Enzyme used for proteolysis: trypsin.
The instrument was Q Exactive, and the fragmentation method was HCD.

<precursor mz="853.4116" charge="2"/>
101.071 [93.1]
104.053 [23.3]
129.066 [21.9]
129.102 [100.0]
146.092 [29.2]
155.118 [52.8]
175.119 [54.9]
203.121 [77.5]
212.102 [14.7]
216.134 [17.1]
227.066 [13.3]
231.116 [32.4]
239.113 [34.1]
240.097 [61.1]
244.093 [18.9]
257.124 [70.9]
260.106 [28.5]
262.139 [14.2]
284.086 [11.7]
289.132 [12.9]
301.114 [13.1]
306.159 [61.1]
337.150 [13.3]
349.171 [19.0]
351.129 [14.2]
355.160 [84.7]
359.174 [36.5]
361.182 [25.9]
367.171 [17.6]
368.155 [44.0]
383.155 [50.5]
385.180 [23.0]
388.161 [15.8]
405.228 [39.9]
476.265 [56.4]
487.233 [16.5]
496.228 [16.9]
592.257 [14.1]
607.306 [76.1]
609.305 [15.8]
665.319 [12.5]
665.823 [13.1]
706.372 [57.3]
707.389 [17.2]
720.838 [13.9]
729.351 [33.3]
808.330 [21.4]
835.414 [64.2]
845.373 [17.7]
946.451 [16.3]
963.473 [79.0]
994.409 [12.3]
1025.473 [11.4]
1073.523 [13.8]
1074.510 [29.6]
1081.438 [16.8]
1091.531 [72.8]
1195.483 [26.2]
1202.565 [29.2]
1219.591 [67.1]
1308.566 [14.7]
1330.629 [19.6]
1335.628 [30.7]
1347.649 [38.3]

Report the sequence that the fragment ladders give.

From precursor m/z 853.4116 and charge 2+, the neutral mass comes to 1704.809 Da.

y series, read from the C-terminus, beginning at water plus a proton (19.018):
y1 175.119: +156.101 = R
y2 306.159: +131.040 = M
y3 405.228: +99.069 = V
y4 476.265: +71.037 = A
y5 607.306: +131.041 = M
y6 706.372: +99.066 = V
y7 835.414: +129.042 = E
y8 963.473: +128.059 = Q
y9 1091.531: +128.058 = Q
y10 1219.591: +128.060 = Q
y11 1347.649: +128.058 = Q
Spacing between the final y ion and MH+: 358.17 = a gap, not read here

Take a proton (1.007) as the start and read the b series from the N-terminus:
b2 231.116: +230.109 = a gap consistent with E + T, or M + V
b3 359.174: +128.058 = Q
b4 487.233: +128.059 = Q

From these steps alone: [gap 230.109]QQQQQEVMAVMR.

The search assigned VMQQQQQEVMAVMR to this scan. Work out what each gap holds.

Gap 230.109 -> VM (230.109)
Its calculated mass is 1704.811 Da, and the precursor gives 1704.809.

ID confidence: 0.99
Labelled peaks:
  175.119 y1
  306.159 y2
  405.228 y3
  476.265 y4
  607.306 y5
  706.372 y6
  835.414 y7
  963.473 y8
  1091.531 y9
  1219.591 y10
  1347.649 y11
  231.116 b2
  359.174 b3
  487.233 b4
  289.132 y2-NH3
  946.451 y8-NH3
  1073.523 y9-H2O
  1074.510 y9-NH3
  1202.565 y10-NH3
  1330.629 y11-NH3
  665.319 y11-H2O(2+)
  729.351 y12-H2O(2+)
  203.121 a2
  257.124 int. QQ
  260.106 int. MQ
  385.180 int. QQQ
  388.161 int. MQQ
  101.071 Q immonium
  104.053 M immonium
  665.823 y11-H2O(2+) iso1